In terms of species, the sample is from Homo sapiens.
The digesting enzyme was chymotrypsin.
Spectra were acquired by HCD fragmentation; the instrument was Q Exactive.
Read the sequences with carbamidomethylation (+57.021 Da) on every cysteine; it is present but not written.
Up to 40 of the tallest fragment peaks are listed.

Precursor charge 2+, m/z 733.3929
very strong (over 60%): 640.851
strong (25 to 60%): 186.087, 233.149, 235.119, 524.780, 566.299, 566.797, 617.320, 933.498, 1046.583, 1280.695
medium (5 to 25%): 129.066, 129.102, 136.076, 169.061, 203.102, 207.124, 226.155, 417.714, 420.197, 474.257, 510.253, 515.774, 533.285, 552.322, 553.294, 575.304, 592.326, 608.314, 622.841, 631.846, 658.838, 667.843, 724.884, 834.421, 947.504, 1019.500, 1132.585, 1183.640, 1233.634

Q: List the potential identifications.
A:
1) GQPHLSRQDLTTL, probability 99%

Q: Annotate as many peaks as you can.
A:
- b2-NH3, 169.06
- b2, 186.09
- internal TT, 203.10
- internal PH-CO, 207.12
- y2, 233.15
- internal PH, 235.12
- b4, 420.20
- b9++, 510.25
- b5, 533.29
- b10++, 566.80
- y10++, 592.33
- b11-H2O++, 608.31
- b11++, 617.32
- y11-H2O++, 631.85
- y11++, 640.85
- b12-H2O++, 658.84
- b12++, 667.84
- parent-NH3++, 724.88
- y8, 933.50
- b9, 1019.50
- y9, 1046.58
- b10, 1132.59
- y10, 1183.64
- b11, 1233.63
- y11, 1280.70

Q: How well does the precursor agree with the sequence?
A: The deviation from the calculated m/z of 733.3915 is +1.9 ppm.

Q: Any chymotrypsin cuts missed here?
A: Missed after L5 and L10; count 2.